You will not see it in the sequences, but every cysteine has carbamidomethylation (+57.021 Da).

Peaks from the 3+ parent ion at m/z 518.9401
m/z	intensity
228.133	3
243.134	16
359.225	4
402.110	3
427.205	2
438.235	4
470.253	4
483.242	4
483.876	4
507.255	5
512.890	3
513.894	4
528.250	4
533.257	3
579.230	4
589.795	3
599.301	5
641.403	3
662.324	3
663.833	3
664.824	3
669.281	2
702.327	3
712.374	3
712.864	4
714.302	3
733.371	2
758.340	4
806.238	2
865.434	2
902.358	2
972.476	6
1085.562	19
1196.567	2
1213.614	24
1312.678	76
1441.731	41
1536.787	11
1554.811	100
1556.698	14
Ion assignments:
1554.811  parent
1312.678  y10
1441.731  y11
1213.614  y9
1085.562  y8
243.134  b2
972.476  y7
438.235  y10^3
528.250  y4
758.340  y6
712.864  y11-17^2
470.253  b4
228.133  internal-VQ
712.374  y11-18^2
427.205  y3
1196.567  y9-17
Possible peptides: {"LEVQLK(hib)ETTHDR": 0.90}
Mods: hydroxyisobutyrylation on K6 | Calculated mass: 1553.8049 Da | Share of listed intensity explained: 77% | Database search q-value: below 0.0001 | Neutral mass: 1553.798 Da | Order not fixed by the main ion series: E7-T8, H10-R12

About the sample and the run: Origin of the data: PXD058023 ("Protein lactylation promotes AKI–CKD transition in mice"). The origin of the sample is Mus musculus. The sample: material: kidney. Peptides were produced with trypsin as the protease. These spectra were measured on timsTOF Pro. These are deconvoluted peaks, so an ion of higher charge, the precursor included, can appear at its 1+ m/z.